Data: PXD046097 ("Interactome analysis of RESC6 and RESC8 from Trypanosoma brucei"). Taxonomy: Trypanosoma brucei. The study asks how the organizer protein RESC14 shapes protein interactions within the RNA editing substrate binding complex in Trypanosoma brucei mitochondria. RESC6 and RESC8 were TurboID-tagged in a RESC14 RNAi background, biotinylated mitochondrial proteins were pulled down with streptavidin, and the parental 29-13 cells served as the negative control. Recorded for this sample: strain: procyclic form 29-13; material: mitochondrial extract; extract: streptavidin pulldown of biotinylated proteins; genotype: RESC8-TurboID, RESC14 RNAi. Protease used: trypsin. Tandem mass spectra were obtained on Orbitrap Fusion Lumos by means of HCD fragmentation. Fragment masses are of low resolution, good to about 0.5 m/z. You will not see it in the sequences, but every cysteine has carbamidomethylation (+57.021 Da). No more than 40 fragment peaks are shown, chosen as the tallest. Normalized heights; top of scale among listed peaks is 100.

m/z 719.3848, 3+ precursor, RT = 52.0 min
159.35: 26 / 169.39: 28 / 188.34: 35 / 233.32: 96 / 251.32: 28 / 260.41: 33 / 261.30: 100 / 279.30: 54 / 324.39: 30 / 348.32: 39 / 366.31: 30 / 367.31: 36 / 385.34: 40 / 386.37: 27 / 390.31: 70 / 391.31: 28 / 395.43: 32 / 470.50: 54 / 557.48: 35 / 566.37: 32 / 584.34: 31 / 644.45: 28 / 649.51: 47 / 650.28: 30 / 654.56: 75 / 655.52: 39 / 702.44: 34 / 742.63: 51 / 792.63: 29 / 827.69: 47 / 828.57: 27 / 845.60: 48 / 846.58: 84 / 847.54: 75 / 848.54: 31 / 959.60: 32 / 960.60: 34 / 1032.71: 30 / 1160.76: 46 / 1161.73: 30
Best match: MEELAVWHGAHLQPSPLLK
Confidence in the match: almost certain
Runners-up: none in contention
Theoretical neutral mass: 2155.1248 Da
Share of listed intensity explained: 49%
Backbone bonds with an ion: 11 of 18
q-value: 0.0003
From protein: 3-hydroxyacyl-CoA dehydrogenase C-terminal domain-containing protein (Tb10.70.3190, Q38BJ2)
Neutral mass: 2155.133 Da
Annotation:
- 260.41: y_2+
- 470.50: y_4+
- 557.48: y_5+
- 279.30: y_5++
- 654.56: y_6+
- 1032.71: y_9+
- 1160.76: y_11+
- 649.51: y_12++
- 742.63: y_13++
- 827.69: y_15++
- 261.30: b_2+
- 390.31: b_3+
- 233.32: a_2+
- 159.35: W immonium
- 655.52: y_6+ isotope
- 1161.73: y_11+ isotope